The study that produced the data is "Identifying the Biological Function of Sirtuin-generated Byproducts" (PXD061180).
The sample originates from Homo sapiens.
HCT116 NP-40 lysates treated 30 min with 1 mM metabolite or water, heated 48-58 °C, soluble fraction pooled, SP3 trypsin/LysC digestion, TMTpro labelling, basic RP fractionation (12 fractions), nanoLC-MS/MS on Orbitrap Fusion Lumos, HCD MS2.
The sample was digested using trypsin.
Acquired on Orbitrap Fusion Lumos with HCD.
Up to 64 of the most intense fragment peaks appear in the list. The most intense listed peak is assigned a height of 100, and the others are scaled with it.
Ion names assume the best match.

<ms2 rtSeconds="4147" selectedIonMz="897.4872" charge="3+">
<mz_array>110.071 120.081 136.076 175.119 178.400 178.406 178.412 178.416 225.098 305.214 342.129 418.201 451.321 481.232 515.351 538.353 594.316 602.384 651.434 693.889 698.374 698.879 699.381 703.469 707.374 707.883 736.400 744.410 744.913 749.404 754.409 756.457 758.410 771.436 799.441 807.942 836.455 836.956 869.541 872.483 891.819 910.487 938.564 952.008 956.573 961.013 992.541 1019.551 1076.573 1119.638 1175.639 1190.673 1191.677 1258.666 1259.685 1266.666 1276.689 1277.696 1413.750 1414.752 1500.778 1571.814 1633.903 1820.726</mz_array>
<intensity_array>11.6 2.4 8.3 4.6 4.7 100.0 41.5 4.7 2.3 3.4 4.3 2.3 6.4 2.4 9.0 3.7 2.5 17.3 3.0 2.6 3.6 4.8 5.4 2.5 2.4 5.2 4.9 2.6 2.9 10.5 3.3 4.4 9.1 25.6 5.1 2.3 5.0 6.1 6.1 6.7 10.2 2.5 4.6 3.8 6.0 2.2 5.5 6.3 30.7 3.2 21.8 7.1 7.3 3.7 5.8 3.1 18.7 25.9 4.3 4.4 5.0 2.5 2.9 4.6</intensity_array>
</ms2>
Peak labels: 175.119 [y1 +R]; 771.436 [y7]; 872.483 [y8 +T]; 1019.551 [y9 +F]; 1076.573 [y10 +G]; 1175.639 [y11 +V]; 1276.689 [y12 +T]; 1413.750 [y13 +H]; 707.374 [y13(2+)]; 1500.778 [y14 +S]; 1571.814 [y15 +A]; 515.351 [b2 +[+304.2071]-PI]; 602.384 [b3 +S]; 756.457 [b5 +PG]; 869.541 [b6 +L]; 956.573 [b7 +S]; 1119.638 [b8 +Y]; 1190.673 [b9 +A]; 1277.696 [b10 +S]; 1414.752 [b11 +H]; 707.883 [b11(2+)]; 758.410 [b12(2+) +T]; 807.942 [b13(2+) +V]; 836.455 [b14(2+) +G]; 1258.666 [b22(2+)]; 754.409 [y7-NH3]; 698.374 [y13-H2O(2+)]; 938.564 [b7-H2O]; 1259.685 [b10-H2O]; 698.879 [b11-H2O(2+)]; 749.404 [b12-H2O(2+)]; 891.819 [parent-NH3(3+)]; 225.098 [int. SH]; 110.071 [immonium H]; 120.081 [immonium F]; 136.076 [immonium Y]; 305.214 [whole tag]; 699.381 [b11-H2O(2+) 13C]; 836.956 [b14(2+) 13C]; 1191.677 [b9 13C]
Rank 1: [+304.2071]-PISPGLSYASHTVGFTPPTSLTR [99%]
Modified residues: a TMTpro tag on the N-terminus
Theoretical neutral mass: 2689.4400 Da
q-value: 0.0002
Species: Homo sapiens